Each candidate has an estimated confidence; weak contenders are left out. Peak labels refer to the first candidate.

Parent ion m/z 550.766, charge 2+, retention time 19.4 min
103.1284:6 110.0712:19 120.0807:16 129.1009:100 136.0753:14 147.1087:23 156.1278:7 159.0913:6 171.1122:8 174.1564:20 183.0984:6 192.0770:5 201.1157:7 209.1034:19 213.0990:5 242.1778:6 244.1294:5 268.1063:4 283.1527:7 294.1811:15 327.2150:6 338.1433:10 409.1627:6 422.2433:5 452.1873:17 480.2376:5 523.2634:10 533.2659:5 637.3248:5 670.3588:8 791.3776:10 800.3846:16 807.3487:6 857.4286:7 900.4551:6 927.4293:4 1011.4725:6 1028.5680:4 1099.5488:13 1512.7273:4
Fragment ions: no assignments
Candidate: unknown
Precursor neutral mass: 1099.517 Da

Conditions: The protein sample was treated with trypsin for digestion.